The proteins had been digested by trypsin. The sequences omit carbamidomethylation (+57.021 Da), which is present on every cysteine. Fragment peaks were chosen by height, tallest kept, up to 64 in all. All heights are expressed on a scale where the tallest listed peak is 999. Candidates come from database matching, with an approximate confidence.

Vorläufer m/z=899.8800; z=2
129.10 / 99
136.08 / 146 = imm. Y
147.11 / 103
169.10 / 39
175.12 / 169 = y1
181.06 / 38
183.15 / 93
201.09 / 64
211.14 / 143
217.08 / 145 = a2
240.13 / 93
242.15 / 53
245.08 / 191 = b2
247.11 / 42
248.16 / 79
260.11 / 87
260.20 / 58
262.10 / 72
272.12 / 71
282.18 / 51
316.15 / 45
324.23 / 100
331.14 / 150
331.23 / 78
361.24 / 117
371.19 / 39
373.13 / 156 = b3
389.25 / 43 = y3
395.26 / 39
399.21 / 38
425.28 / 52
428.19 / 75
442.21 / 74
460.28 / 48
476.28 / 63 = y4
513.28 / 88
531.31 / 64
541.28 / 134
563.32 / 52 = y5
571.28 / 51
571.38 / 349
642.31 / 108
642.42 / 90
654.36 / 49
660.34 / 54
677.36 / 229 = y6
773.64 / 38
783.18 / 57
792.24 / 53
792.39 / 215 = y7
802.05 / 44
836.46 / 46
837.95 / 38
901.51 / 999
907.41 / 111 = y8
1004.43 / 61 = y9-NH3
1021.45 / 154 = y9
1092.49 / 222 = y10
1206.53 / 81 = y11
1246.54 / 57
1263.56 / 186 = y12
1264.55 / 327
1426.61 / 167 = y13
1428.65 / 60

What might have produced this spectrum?
DEQYGNANDDNSSTLR (firm, 99%)

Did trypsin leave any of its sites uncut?
No missed sites.

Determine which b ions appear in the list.
b2 and b3.